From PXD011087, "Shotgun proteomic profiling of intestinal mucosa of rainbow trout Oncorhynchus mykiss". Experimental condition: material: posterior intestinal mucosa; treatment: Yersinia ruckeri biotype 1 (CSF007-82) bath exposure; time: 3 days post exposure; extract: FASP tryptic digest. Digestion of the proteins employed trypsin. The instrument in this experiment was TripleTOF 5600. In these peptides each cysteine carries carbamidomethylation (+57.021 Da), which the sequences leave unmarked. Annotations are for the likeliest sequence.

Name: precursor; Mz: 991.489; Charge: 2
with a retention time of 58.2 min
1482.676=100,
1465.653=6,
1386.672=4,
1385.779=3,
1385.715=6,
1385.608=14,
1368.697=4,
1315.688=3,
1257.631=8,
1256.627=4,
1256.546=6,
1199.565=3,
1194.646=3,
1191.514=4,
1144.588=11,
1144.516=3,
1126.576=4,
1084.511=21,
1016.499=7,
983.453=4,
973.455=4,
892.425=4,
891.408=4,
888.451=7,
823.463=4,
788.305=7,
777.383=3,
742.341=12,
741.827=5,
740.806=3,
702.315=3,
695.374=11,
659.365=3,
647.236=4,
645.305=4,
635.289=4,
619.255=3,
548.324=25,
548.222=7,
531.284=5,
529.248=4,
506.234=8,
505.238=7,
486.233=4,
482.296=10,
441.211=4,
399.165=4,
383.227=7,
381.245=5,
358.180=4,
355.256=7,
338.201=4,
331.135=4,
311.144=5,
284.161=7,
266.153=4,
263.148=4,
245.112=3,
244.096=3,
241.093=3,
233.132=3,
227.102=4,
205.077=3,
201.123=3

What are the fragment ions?
VT internal at 201.123; PE internal at 227.102; b(4)-18 at 381.245; b(5)-18 at 482.296; y(4)-17 at 531.284; y(4) at 548.324; y(5) at 695.374; y(12)^2 at 741.827; y(6) at 823.463; y(15)^2 at 892.425; y(8) at 1084.511; y(9) at 1199.565; y(11) at 1385.608; y(12)-17 at 1465.653; y(12) at 1482.676

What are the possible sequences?
1. VVVTTPEGDTCQFPIYR - 99%

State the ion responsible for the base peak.
The peak at m/z 1482.676 belongs to y(12), i.e. the last 12 residues (PEGDTCQFPIYR), charge 1+.

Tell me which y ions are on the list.
y4, y5, y6, y8, y9, y11, y12 and y15.

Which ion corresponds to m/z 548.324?
m/z 548.324 is labelled y(4), which refers to the last 4 residues (PIYR), charge 1+.

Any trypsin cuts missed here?
The peptide contains none.